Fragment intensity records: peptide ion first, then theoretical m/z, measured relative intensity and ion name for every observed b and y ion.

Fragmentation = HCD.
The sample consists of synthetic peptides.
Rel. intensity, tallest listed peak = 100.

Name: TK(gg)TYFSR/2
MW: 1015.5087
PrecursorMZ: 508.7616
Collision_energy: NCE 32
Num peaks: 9
175.119 5 y1
262.151 6 y2
344.193 11 b2
409.219 11 y3
445.241 4 b3
458.238 8 y6 2+
572.283 21 y4
673.330 100 y5
915.468 6 y6

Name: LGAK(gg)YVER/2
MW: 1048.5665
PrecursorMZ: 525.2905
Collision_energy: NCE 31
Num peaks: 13
171.113 32 b2
175.119 26 y1
242.150 6 b3
304.162 22 y2
403.230 25 y3
404.719 19 y5 2+
440.238 45 y6 2+
468.749 36 y7 2+
484.288 11 b4
566.293 100 y4
808.431 30 y5
879.468 30 y6
936.490 74 y7

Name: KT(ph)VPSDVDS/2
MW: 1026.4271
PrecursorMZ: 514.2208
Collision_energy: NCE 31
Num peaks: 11
106.050 47 y1
221.077 77 y2
310.116 5 b2
320.145 1 y3
354.652 4 b6 2+
409.185 14 b3
593.269 4 b5
619.257 10 y6
708.296 100 b6
807.365 9 b7
922.392 14 b8

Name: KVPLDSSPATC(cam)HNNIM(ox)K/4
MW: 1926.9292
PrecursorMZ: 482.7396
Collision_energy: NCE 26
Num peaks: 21
147.113 5 y1
228.171 5 b2
277.171 2 b5 2+
294.148 4 y2
325.223 4 b3
401.187 50 y10 3+
430.197 3 y11 3+
438.307 7 b4
517.231 10 y8 2+
552.750 15 y9 2+
553.334 11 b5
601.276 100 y10 2+
635.318 4 y5
640.366 12 b6
644.792 7 y11 2+
688.308 5 y12 2+
727.398 7 b7
745.822 3 y13 2+
772.377 1 y6
932.408 1 y7
1033.455 3 y8

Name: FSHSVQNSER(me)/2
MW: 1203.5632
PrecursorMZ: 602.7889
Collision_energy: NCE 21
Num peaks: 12
189.135 2 y1
372.167 12 b3
459.199 7 b4
485.739 100 y8 2+
519.252 7 y4
529.255 11 y9 2+
558.267 9 b5
647.311 20 y5
686.326 4 b6
746.379 11 y6
833.411 24 y7
1016.443 4 b9

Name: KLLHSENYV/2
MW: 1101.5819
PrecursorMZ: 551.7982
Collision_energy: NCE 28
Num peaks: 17
118.086 19 y1
242.186 3 b2
281.150 37 y2
354.706 3 b6 2+
355.270 11 b3
395.193 5 y3
411.727 51 b7 2+
492.329 30 b4
493.259 100 b8 2+
579.361 5 b5
611.267 4 y5
708.404 14 b6
748.326 18 y6
822.447 82 b7
861.410 10 y7
974.494 7 y8
985.510 38 b8

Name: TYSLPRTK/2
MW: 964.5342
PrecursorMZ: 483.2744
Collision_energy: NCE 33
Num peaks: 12
147.113 8 y1
248.160 2 y2
251.161 1 y4 2+
265.118 14 b2
351.219 1 y6 2+
352.150 7 b3
404.262 2 y3
432.751 3 y7 2+
501.314 40 y4
614.398 12 y5
701.430 100 y6
864.494 6 y7

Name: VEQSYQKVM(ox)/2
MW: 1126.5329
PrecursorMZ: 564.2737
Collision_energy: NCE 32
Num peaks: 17
166.053 62 y1
229.118 74 b2
265.122 31 y2
342.673 9 y5 2+
357.177 20 b3
386.189 2 y6 2+
393.217 100 y3
444.209 9 b4
450.218 6 y7 2+
514.740 1 y8 2+
521.275 62 y4
684.339 51 y5
771.371 83 y6
863.426 8 b7
899.429 25 y7
962.494 6 b8
1028.472 9 y8

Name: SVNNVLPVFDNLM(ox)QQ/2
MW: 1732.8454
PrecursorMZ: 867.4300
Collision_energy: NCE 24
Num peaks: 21
147.076 8 y1
187.108 1 b2
275.135 6 y2
301.151 3 b3
415.194 6 b4
422.170 8 y3
514.262 43 b5
535.254 1 y4
627.346 37 b6
649.297 3 y5
724.399 1 b7
764.324 5 y6
823.467 7 b8
911.393 13 y7
970.536 4 b9
1010.461 2 y8
1107.514 100 y9
1199.605 2 b11
1220.598 24 y10
1312.690 3 b12
1459.725 3 b13